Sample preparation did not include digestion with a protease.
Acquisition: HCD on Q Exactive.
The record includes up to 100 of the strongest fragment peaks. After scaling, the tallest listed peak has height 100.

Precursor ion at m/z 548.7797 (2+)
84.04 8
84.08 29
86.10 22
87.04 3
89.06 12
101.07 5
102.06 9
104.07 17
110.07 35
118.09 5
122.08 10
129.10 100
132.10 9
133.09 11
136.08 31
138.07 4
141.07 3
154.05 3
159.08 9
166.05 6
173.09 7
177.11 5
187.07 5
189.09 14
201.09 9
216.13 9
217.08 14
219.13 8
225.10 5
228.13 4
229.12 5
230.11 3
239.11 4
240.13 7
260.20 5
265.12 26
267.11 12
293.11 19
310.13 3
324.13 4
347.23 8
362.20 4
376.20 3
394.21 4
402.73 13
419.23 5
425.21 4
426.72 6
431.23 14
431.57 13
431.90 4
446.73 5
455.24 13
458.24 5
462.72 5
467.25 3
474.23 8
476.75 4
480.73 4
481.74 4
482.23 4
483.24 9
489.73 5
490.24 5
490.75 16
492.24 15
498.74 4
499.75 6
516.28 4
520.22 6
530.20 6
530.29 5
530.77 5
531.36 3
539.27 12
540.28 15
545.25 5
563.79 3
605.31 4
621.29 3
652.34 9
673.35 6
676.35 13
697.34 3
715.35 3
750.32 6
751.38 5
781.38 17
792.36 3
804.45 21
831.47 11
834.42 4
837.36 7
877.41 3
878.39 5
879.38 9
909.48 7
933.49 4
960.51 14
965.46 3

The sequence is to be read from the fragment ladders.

The neutral mass calculated from the precursor m/z 548.7797 and charge 2+ is 1095.545 Da.

y series from the C-terminal end, starting value H2O + H+ (19.018):
y1 132.10: +113.08 = L/I
y2 260.20: +128.10 = K
y3 347.23: +87.03 = S
y5 605.31: +258.08 = a gap consistent with E + E
y6 676.35: +71.04 = A
y7 804.45: +128.10 = K
y8 933.49: +129.04 = E
Difference between MH+ and the last y ion: 163.06 = Y

b ions read from the N-terminal end; the starting point is a proton (1.007):
b2 293.11: +292.10 = possibly E + Y
b4 492.24: +199.13 = possibly A + K
b5 621.29: +129.05 = E
b6 750.32: +129.03 = E
b7 837.36: +87.04 = S
b8 965.46: +128.10 = K
MH+ minus water minus the last b ion: 113.08 = L/I

The peptide that matches is YEKAEESKL, with a calculated mass of 1095.545 Da. Note that the steps do not separate L from I.

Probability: 0.99
Explained peaks:
136.08,imm Y
84.08,imm K-NH3
265.12,a2
86.10,imm L/I
804.45,y7
293.11,b2
492.24,b4
402.73,y7 2+
676.35,y6
132.10,y1
102.06,imm E
483.24,b8 2+
474.23,b4-H2O
347.23,y3
84.04,imm E-H2O
837.36,b7
750.32,b6
458.24,y8-H2O 2+
260.20,y2
933.49,y8
605.31,y5
394.21,y7-NH3 2+
621.29,b5
467.25,y8 2+
965.46,b8